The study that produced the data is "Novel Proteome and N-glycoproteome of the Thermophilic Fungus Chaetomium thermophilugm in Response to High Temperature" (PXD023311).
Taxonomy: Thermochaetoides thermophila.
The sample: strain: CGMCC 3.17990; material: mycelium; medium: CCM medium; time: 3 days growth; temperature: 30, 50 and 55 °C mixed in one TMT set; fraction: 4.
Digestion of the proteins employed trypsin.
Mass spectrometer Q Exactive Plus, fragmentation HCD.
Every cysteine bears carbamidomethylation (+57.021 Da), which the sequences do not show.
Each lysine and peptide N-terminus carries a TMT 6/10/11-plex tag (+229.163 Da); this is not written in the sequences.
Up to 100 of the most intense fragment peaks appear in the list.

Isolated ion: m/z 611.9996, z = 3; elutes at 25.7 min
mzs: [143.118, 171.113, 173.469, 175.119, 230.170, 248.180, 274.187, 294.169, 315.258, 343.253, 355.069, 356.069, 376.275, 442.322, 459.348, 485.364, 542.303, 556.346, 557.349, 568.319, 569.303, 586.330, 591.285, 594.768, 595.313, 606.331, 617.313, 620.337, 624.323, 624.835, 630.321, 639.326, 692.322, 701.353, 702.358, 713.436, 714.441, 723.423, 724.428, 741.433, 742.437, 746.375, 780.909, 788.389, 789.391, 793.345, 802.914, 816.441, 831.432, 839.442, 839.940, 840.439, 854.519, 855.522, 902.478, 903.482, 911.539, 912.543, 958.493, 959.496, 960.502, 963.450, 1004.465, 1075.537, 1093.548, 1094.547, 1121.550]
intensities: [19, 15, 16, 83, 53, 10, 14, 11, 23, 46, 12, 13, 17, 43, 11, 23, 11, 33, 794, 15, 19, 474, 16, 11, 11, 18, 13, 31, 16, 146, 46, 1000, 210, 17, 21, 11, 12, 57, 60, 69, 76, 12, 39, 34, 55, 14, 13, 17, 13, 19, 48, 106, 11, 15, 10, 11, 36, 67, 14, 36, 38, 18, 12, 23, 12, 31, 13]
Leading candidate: no reliable match